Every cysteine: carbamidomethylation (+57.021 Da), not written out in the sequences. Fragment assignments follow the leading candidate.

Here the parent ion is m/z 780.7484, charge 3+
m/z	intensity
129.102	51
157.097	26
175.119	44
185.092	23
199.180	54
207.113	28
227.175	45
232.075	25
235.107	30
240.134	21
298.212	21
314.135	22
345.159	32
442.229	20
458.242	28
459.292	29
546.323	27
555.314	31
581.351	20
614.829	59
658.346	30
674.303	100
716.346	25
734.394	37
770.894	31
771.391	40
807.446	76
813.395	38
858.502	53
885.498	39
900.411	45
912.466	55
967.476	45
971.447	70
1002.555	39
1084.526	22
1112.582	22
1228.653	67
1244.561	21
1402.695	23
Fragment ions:
mz,ion
459.292,y4
546.323,y5
858.502,y8
1002.555,y10
1228.653,y12
614.829,y12 2+
658.346,y13 2+
185.092,b2
314.135,b3
442.229,b4
555.314,b5
813.395,b7
912.466,b8
1112.582,b10
129.102,y1-H2O
157.097,a2
Suggested sequence: SPEKIEEVLSPEGSPSKSPSKK - confident
Modified residues: none
Chemical formula: C101H170N26O37
Monoisotopic mass: 2339.2220 Da
Precursor mass error: +0.6 ppm
Matched intensity: 39%

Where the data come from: The specimen is from Homo sapiens. Sample details: clinical group: histologically normal; time: fetal; material: ovary; extract: basic reversed-phase peptide fractionation; method: basic reversed-phase fractionation, LTQ Orbitrap Elite; fraction: 02. The proteins underwent trypsin digestion. The method of fragmentation was HCD.